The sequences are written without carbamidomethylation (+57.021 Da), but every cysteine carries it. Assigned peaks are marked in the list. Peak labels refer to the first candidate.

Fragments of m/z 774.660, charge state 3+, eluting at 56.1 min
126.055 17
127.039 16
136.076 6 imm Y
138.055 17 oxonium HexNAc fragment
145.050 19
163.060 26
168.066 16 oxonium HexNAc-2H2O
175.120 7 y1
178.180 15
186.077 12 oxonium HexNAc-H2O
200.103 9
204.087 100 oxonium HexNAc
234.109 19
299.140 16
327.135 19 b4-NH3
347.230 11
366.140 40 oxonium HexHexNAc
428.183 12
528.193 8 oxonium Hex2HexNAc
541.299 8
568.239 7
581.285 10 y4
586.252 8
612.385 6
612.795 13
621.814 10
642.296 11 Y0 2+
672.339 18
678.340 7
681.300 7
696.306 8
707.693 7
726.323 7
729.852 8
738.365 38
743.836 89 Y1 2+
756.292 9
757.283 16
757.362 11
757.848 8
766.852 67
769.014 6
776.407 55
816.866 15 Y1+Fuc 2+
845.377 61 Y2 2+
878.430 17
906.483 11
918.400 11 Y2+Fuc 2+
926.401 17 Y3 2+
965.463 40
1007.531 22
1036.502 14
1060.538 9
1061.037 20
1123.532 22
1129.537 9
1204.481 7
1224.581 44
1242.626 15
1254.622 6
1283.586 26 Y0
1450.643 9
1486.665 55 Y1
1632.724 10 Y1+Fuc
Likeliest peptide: N[+1038.3751]ATGMEVGWYR
Confidence in the match: 90%
Mods: an N-glycan of composition HexNAc2Hex3Fuc1 on N1
Formula: C96H148N18O46S
Calculated monoisotopic mass: 2320.9516 Da
Matched intensity: 42%
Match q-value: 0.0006
Precursor neutral mass: 2320.958 Da
Order taken from the database: N1-V7, G8-Y10

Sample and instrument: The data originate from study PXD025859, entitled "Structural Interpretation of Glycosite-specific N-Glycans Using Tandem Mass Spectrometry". Experimental condition: organism: Mus musculus; material: brain; treatment: hexosaminidase. Protein digestion was performed with trypsin. Setup: Orbitrap Fusion Lumos, HCD.